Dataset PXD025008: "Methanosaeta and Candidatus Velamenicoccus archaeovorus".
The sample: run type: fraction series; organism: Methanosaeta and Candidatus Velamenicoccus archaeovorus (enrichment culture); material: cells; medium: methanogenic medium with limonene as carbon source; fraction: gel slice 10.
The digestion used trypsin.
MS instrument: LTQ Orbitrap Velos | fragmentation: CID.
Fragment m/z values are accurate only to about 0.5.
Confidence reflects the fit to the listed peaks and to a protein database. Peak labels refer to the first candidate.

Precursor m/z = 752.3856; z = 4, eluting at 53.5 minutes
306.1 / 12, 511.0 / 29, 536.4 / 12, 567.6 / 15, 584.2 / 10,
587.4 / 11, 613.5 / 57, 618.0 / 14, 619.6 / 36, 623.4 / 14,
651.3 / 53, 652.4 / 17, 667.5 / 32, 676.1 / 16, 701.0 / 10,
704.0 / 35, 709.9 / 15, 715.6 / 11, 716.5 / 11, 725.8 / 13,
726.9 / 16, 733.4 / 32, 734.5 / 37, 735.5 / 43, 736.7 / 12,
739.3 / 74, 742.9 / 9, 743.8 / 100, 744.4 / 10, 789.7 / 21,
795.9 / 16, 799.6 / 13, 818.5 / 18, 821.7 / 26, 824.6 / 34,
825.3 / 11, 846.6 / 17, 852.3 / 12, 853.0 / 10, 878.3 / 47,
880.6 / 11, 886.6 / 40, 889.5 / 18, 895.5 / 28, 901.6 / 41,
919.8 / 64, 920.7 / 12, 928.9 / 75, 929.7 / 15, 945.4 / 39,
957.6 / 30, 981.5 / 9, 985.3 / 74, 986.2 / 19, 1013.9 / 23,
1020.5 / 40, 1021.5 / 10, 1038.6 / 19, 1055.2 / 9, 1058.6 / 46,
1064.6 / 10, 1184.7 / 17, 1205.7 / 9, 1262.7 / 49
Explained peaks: {"306.1": "y2", "623.4": "y5", "880.6": "y7", "981.5": "y8", "1038.6": "y9", "799.6": "y14 2+", "1184.7": "b10", "878.3": "b15 2+", "928.9": "b16 2+", "619.6": "b16 3+", "985.3": "b17 2+", "1013.9": "b18 2+", "1064.6": "b19 2+", "709.9": "b19 3+", "824.6": "b22 3+", "1055.2": "b19-H2O 2+", "536.4": "y4 or b9 2+"}
Peptide call: RLQEQLSESIKPTMITIGTEQSTEMR
Est. probability: 0.90
Calculated monoisotopic mass: 3005.5162 Da | Mass error: -1.0 ppm | Bonds covered: 10 of 25 | Order not shown by the fragments: R1-I10, K11-P12, T13-I15, E20-Q21, T23-E24, M25-R26